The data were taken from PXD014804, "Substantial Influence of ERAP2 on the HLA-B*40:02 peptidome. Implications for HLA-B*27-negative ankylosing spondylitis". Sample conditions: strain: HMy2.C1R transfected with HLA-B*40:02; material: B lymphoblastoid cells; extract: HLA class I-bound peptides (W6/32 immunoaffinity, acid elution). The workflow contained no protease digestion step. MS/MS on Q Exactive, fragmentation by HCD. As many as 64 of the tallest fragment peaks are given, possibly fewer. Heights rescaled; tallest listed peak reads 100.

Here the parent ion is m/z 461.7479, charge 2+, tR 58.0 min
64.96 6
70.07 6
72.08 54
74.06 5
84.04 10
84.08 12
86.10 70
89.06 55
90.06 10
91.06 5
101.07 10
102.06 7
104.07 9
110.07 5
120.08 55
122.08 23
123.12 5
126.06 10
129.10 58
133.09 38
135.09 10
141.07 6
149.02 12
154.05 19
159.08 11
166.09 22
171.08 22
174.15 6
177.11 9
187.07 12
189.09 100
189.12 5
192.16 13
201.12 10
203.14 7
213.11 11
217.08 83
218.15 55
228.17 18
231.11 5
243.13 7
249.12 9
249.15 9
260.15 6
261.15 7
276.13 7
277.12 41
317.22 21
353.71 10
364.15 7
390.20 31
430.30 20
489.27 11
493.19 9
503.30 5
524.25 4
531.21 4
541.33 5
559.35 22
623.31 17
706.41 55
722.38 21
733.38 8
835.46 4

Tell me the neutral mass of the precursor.
921.481 Da, calculated as (m/z − 1.00728) × 2.

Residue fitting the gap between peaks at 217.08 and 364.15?
The peaks are 147.07 apart, matching phenylalanine (F) with residue mass 147.07.

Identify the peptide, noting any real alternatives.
{"SEFEIVKA": "confident, 99%"}

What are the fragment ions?
- 189.09: a2
- 217.08: b2
- 86.10: immonium L/I
- 120.08: immonium F
- 218.15: y2
- 706.41: y6
- 72.08: immonium V
- 277.12: int. EF
- 390.20: int. FEI
- 559.35: y5
- 317.22: y3
- 430.30: y4
- 228.17: int. VK
- 84.08: immonium K-17
- 489.27: int. FEIV
- 90.06: y1
- 84.04: immonium E-18
- 201.12: y2-17
- 353.71: y6^2
- 493.19: b4
- 249.12: int. EF-28
- 243.13: int. EI
- 102.06: immonium E
- 364.15: b3
- 541.33: y5-18
- 835.46: y7